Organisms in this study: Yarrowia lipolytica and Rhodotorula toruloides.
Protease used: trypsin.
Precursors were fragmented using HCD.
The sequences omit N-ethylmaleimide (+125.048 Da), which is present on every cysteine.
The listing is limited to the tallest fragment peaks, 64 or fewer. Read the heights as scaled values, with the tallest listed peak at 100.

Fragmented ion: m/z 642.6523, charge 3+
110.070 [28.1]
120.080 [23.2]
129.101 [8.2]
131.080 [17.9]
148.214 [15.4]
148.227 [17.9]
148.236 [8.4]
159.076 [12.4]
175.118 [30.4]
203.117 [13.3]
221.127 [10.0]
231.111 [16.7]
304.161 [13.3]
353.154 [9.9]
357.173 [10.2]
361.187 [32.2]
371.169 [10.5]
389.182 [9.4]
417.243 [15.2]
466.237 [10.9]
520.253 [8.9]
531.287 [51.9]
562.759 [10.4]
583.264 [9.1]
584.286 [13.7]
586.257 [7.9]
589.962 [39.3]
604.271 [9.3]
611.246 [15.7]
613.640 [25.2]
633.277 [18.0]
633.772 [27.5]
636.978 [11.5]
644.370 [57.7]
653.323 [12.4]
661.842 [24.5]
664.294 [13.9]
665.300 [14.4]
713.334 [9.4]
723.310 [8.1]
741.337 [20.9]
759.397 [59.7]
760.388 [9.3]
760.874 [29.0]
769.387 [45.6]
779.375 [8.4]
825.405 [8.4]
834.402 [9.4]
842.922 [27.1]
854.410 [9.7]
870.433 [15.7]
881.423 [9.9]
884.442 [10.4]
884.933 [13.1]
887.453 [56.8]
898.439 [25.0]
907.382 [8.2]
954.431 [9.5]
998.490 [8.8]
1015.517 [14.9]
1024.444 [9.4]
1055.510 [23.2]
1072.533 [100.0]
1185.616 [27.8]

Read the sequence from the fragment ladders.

With a charge of 3+, the precursor at m/z 642.6523 amounts to 1924.935 Da as a neutral molecule.

y series, read from the C-terminus, beginning at water plus a proton (19.018):
y1 175.118: +156.100 = R
y2 304.161: +129.043 = E
y3 417.243: +113.082 = L/I
y4 531.287: +114.044 = N
y5 644.370: +113.083 = L/I
y6 759.397: +115.027 = D
y7 887.453: +128.056 = Q
y8 1015.517: +128.064 = Q
y9 1072.533: +57.016 = G
y10 1185.616: +113.083 = L/I
What is left from the last y ion to MH+: 740.33 = a gap, not read here

b series, read from the N-terminus, beginning at a proton (1.007):
b2 159.076: +158.069 = a gap (could be A + S, or G + T, in either order)
b4 389.182: +230.106 = a gap (could be E + T, or M + V, in either order)
b6 604.271: +215.089 = a gap (could be N + T, or Q + S, in either order)
b7 741.337: +137.066 = H
b8 854.410: +113.073 = L/I

Reading, N- to C-terminus: {158.069}{230.106}{215.089}HLGQQDLNLER (unresolved stretches are given as masses). Read L as L or I.

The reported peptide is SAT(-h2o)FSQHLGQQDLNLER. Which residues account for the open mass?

158.069: SA, 158.069 by calculation
230.106: T(-h2o)F, 230.106 by calculation
215.089: SQ, 215.091 by calculation
Total: 1924.939 Da calculated, 1924.935 Da from the precursor.

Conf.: 90%
Annotated peaks: {"175.12": "y1+", "304.16": "y2+", "417.24": "y3+", "531.29": "y4+", "644.37": "y5+", "759.40": "y6+", "887.45": "y7+", "1015.52": "y8+", "1072.53": "y9+", "1185.62": "y10+", "661.84": "y11++", "769.39": "y13++", "842.92": "y14++", "884.44": "y15++", "589.96": "y15+++", "613.64": "y16+++", "159.08": "b2+", "389.18": "b4+", "604.27": "b6+", "741.34": "b7+", "371.17": "b7++", "854.41": "b8+", "520.25": "b10++", "584.29": "b11++", "870.43": "y7-NH3+", "998.49": "y8-NH3+", "1055.51": "y9-NH3+", "653.32": "y11-NH3++", "760.39": "y13-H2O++", "760.87": "y13-NH3++", "834.40": "y14-NH3++", "586.26": "b6-H2O+", "723.31": "b7-H2O+", "633.28": "b12-NH3++", "131.08": "a2+", "361.19": "a4+", "713.33": "a7+", "636.98": "precursor-NH3+++", "203.12": "int T(-h2o)F-CO", "231.11": "int T(-h2o)F", "353.15": "int SQH", "357.17": "int QDL", "466.24": "int SQHL", "110.07": "imm. H", "120.08": "imm. F"}